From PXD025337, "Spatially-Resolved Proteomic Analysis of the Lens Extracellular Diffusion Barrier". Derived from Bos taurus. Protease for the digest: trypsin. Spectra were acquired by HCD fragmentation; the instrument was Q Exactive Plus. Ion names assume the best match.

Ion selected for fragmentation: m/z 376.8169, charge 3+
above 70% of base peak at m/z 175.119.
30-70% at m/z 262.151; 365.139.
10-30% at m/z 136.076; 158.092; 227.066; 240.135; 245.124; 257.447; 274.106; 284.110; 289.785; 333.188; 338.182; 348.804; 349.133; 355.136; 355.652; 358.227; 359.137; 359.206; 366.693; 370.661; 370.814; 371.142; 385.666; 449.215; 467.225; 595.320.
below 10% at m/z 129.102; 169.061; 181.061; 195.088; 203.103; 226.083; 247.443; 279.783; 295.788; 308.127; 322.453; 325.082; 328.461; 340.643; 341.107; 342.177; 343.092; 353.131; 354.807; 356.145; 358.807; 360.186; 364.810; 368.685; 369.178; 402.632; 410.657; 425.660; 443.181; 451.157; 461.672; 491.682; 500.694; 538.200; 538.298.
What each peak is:
y1 +R 175.12
y2 +S 262.15
y4 +YI 538.30
y5 +G 595.32
y6^2+ +H 366.69
y7^2+ +D(+37.95) 443.18
y7^3+ 295.79
y8^2+ +D 500.69
y1-17 158.09
y2-17 245.12
b2-18 226.08
b2-17 227.07
parent-18^3+ 370.81
parent-17^3+ 371.14
immonium Y 136.08
Putative peptide: QDDHGYISR with a calcium ion in place of two protons (+37.947 Da) (unlocalised), probability 90%
Measured neutral mass: 1127.429 Da